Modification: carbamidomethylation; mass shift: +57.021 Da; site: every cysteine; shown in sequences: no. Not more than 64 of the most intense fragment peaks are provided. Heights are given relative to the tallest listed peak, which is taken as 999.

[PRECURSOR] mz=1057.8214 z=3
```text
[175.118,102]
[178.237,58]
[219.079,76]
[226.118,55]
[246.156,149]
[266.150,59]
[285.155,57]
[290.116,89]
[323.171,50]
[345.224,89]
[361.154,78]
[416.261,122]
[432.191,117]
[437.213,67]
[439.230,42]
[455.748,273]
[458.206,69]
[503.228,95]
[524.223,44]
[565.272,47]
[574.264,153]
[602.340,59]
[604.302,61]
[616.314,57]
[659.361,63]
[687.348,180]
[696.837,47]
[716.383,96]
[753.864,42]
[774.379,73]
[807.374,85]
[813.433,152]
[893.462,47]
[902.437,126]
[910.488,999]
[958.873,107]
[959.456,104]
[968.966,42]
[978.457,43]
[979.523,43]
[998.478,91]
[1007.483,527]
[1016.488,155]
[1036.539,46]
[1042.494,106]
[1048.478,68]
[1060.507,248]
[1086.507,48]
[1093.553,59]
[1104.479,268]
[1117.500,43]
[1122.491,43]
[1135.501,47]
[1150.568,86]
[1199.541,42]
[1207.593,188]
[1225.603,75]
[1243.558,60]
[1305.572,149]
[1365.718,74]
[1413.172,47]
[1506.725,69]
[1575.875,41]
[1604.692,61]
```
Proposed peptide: M(+15.99)AAAAAALSGAGTPPAGGGAGGGGAGGGGS(+79.97)PPGGWAVAR (98%)
Formula: C129H204N43O47PS; Bonds covered: 22 of 38; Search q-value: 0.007; Protein: Forkhead box protein K2 (FOXK2, Q01167); Precursor neutral mass: 3170.442 Da; Order not shown by the fragments: M1-A2, G10-A11, P14-A20, G21-A25, G26-S30
Peak assignments:
175.118,y1
219.079,b2
226.118,b3-CH4SO
246.156,y2
266.150,internal-PPA
285.155,internal-AAAA
290.116,b3
323.171,internal-PPAG
345.224,y3
361.154,b4
416.261,y4
432.191,b5
437.213,internal-PPAGGG
439.230,b6-CH4SO
455.748,y9^2+
503.228,b6
574.264,b7
602.340,y5
604.302,y14-H3PO4^2+
659.361,y6
687.348,b8
696.837,y17-H3PO4^2+
716.383,y7
753.864,y19-H3PO4^2+
774.379,b9
813.433,y8
893.462,y9-NH3
902.437,b11
910.488,y9
959.456,b12
1007.483,y26-H3PO4^2+
1036.539,y11-H3PO4
1042.494,b13-H2O
1060.507,b13
1093.553,y12-H3PO4
1135.501,y28^2+
1150.568,y13-H3PO4
1199.541,y30^2+
1207.593,y14-H3PO4
1305.572,y14
1506.725,y19-H3PO4
1604.692,y19

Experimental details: The sample is from Homo sapiens. FOXK2 immunoprecipitates digested by S-Trap with trypsin/LysC; OGT gel bands in-gel trypsin digested, C8 ZipTip cleanup. nanoAcquity UPLC C18 nanoLC on Orbitrap Fusion Lumos; HCD-product-dependent EThcD for FOXK2, HCD for OGT. Conditions of this sample: material: immunoprecipitated FOXK2 protein; extract: FOXK2 immunoprecipitation, S-Trap digest. The peptides come from proteins digested with trypsin. MS2 spectra: HCD, acquired on Orbitrap Fusion Lumos.